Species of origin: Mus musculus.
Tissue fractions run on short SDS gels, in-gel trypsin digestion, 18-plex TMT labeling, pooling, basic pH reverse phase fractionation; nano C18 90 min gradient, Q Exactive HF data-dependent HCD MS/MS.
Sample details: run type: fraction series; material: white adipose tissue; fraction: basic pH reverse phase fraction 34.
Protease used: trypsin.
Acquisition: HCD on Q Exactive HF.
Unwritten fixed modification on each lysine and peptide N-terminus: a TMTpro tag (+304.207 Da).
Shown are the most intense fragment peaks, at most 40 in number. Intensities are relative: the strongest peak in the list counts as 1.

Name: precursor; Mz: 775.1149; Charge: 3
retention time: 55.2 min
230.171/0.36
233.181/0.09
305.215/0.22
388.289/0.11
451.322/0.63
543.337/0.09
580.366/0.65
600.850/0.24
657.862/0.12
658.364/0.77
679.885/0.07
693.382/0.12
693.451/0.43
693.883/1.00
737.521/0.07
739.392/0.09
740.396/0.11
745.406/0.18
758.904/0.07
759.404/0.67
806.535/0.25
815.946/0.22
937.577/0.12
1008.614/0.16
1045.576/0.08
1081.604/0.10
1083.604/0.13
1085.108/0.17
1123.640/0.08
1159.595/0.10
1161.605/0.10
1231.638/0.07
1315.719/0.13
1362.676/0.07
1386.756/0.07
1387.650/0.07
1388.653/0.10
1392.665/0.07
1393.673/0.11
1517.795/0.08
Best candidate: KSFNDDAMLIEK, 0.99
Precursor mass error: +6.6 ppm
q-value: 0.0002
Source protein: Methylcrotonoyl-CoA carboxylase subunit alpha, mitochondrial (Mccc1, Q99MR8)
Position in protein: 233-244
Organism: Mus musculus
Precursor neutral mass: 2322.323 Da
Residues the ladder does not order: S2-N4
Labelled peaks:
whole tag	305.215
y_1+	451.322
b_4++	543.337
y_2+	580.366
b_5++	600.850
b_6++	658.364
y_3+	693.451
b_7++	693.883
b_1+	737.521
b_8++	759.404
y_4+	806.535
b_9++	815.946
y_5+	937.577
y_6+	1008.614
y_7+	1123.640
b_6+	1315.719
b_7+	1386.756
b_8+	1517.795